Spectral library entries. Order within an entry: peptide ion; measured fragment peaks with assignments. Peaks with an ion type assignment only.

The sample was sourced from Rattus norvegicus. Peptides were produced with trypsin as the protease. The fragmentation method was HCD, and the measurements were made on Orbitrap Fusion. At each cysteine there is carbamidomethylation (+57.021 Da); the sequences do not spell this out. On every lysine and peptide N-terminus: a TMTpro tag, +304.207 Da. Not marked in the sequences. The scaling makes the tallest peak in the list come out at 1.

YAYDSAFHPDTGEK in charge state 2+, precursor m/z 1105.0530
235.119:0.02 = internal-HP
257.139:0.03 = internal-FH-CO
285.134:0.03 = internal-FH
305.214:0.23 = tag ion
440.282:0.14 = a1
443.203:0.02 = internal-SAFH
451.319:0.29 = y1
468.277:0.41 = b1
500.199:0.03 = internal-PDTGE
511.319:0.03 = a2
539.314:0.24 = b2
544.289:0.03 = y7++
580.362:0.06 = y2
608.811:0.04 = y8-H2O++
637.383:0.15 = y3
674.382:0.04 = a3
702.377:0.11 = b3
720.420:0.04 = y4-H2O
738.431:0.35 = y4
817.404:0.41 = b4
853.459:0.09 = y5
876.442:0.03 = a5
886.425:0.03 = b5-H2O
904.436:0.19 = b5
932.500:0.08 = y6-H2O
947.478:0.05 = a6
950.510:1.00 = y6
957.462:0.11 = b6-H2O
975.473:0.37 = b6
1069.556:0.08 = y7-H2O
1087.568:0.10 = y7
1094.545:0.14 = a7
1096.050:0.03 = p-H2O++
1122.541:0.48 = b7
1231.605:0.13 = a8
1234.639:0.04 = y8
1259.600:0.22 = b8
1392.707:0.08 = y10
1471.678:0.07 = b10
1741.831:0.02 = y13
Conf.: secure, 99%